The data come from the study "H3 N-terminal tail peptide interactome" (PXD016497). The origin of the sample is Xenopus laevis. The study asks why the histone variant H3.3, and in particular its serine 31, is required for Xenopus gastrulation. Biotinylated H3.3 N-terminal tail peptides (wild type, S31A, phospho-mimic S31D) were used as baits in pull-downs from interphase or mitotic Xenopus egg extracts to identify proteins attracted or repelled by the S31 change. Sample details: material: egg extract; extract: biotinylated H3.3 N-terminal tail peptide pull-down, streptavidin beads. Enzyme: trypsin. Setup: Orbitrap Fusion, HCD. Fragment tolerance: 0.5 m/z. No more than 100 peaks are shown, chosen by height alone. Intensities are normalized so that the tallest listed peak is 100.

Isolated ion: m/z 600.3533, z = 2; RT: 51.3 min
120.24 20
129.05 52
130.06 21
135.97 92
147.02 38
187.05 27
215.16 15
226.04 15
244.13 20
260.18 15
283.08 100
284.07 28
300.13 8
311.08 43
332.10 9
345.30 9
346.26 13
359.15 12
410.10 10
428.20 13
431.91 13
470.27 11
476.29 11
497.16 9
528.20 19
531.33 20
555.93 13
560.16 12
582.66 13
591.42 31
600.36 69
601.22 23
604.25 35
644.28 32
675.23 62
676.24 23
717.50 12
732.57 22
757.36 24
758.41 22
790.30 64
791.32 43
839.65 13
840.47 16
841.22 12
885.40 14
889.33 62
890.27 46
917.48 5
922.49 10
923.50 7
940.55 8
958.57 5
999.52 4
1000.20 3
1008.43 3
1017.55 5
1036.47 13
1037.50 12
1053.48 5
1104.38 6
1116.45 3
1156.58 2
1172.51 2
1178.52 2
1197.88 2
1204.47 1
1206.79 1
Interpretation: EANKILGDVIK - 99%
Modified residues: none; Chemical formula: C53H94N14O17; Error: -0.1 ppm; Backbone bonds with an ion: 8 of 10; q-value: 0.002; Observed mass: 1198.692 Da; Residues the ladder does not order: E1-A2, G7-D8
Identified fragments: 129.05 y1-18, 147.02 y1, 260.18 y2, 359.15 y3, 528.20 a5, 531.33 y5, 591.42 prec-18^2+, 644.28 y6, 757.36 y7, 841.22 b8, 885.40 y8, 922.49 b9-18, 940.55 b9, 999.52 y9, 1036.47 b10-17